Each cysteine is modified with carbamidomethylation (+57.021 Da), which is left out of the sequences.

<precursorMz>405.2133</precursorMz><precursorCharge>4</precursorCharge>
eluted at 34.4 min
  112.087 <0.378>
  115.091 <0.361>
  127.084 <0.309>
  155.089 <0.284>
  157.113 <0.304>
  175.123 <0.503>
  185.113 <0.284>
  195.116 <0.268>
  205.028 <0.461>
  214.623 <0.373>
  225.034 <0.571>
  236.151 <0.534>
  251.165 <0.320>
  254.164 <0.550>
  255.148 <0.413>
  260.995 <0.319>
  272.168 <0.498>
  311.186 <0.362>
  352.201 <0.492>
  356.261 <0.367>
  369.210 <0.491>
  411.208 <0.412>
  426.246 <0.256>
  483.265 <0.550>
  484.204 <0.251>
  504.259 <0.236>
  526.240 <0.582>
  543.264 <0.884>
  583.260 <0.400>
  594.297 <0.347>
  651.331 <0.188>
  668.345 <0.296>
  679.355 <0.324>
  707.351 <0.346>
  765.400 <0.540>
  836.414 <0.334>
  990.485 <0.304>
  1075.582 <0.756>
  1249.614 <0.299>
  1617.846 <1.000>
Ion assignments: 272.168 y2 +PR | 185.113 y3 2+ +P | 426.246 y4 +G | 483.265 y5 +G | 668.345 y7 +GQ | 765.400 y8 +P | 1075.582 y11 +GPR | 214.623 b3 2+ +RRD | 543.264 b4 +D | 504.259 b9 2+ | 1249.614 b12 +QGG | 255.148 y2-NH3 | 352.201 y3-NH3 | 594.297 y6-NH3 | 651.331 y7-NH3 | 411.208 b3-NH3 | 526.240 b4-NH3 | 583.260 b5-NH3 | 836.414 b7-NH3 | 990.485 b9-NH3 | 112.087 Imm-R-NH3
Putative peptide: RRDDGPRPGQGGPPR (prob. 99%)
Molecular formula: C65H108N28O21 | Calculated mass: 1616.8244 Da | Error: -0.2 ppm | Explained intensity: 53% | Bond coverage: 9 of 14 | Observed mass: 1616.824 Da

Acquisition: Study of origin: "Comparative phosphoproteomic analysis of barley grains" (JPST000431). Conditions of this sample: organism: Hordeum vulgare; material: seed embryo; extract: phosphopeptide enrichment (HAMMOC). Proteolysis: trypsin. What were the spectra measured on? TripleTOF 5600.